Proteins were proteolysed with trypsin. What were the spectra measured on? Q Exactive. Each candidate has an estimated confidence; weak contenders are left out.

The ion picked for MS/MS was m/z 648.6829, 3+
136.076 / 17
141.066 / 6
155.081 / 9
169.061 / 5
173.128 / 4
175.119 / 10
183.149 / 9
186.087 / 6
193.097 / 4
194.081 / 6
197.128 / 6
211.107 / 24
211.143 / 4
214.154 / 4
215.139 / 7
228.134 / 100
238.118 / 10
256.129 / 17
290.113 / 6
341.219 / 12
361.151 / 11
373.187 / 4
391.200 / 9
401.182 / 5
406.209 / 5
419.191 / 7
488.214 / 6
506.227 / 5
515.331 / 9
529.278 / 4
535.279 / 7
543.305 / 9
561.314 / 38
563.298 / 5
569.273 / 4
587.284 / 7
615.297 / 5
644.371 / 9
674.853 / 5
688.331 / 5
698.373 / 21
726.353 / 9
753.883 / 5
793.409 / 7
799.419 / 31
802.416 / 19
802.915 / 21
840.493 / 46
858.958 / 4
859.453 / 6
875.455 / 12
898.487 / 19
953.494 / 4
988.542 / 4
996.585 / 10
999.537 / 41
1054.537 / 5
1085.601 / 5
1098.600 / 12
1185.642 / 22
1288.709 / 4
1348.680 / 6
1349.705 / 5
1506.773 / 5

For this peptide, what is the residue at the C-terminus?
The residue is arginine (R).

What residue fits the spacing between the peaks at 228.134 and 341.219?
Delta = 113.085; match: leucine or isoleucine (L/I) (residue mass 113.084).

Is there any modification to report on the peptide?
No, nothing to report.

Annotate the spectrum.
  136.076 immonium Y
  155.081 int. PG
  175.119 y1
  183.149 int. LP-CO
  211.107 b2-NH3
  211.143 int. LP
  228.134 b2
  238.118 int. PGT-H2O
  256.129 int. PGT
  341.219 b3
  419.191 int. PGTY
  506.227 int. PGTYS
  535.279 y15^3+
  561.314 y5
  674.853 y12^2+
  698.373 y6
  753.883 y14^2+
  793.409 y15-H2O^2+
  799.419 y7
  802.416 y15^2+
  802.915 y15^2+ isotope
  858.958 y16^2+
  859.453 y16^2+ isotope
  898.487 y8
  999.537 y9
  1098.600 y10
  1185.642 y11
  1506.773 y14

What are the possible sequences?
VQLPGTYSVTVTHPAAFR [firm]